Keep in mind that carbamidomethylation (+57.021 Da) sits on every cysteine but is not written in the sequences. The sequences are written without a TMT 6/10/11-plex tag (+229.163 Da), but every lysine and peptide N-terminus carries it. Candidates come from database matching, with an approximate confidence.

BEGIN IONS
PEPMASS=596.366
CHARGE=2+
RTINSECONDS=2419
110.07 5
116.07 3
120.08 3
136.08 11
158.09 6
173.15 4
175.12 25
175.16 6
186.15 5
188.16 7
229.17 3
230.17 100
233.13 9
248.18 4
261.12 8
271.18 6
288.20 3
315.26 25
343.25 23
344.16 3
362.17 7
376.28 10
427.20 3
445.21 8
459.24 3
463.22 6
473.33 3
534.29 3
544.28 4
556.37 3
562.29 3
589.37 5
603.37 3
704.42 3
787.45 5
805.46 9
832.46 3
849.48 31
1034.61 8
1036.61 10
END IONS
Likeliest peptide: IPYTTVLR, 99%
Modifications: only the fixed ones
Chemical formula: C53[13C]4H95N12[15N]O14
Theoretical neutral mass: 1190.7226 Da
Share of listed intensity explained: 76%
Order not fixed by the main ion series: P2-Y3
What each peak is:
230.17 intact tag
849.48 y7
175.12 y1
315.26 a1
343.25 b1
136.08 immonium Y
233.13 internal-PY-CO
805.46 b5
261.12 internal-PY
362.17 internal-PYT
463.22 internal-PYTT
271.18 y2-NH3
158.09 y1-NH3
787.45 b5-H2O
589.37 y5
288.20 y2
344.16 internal-PYT-H2O
832.46 y7-NH3
704.42 b4
562.29 internal-PYTTV
603.37 b3

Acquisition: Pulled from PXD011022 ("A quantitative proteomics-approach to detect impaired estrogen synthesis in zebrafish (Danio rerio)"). Organism(s): Danio rerio. Experimental condition: material: testis; time: 21 days exposure. The peptides result from digestion with trypsin. The instrument was Q Exactive.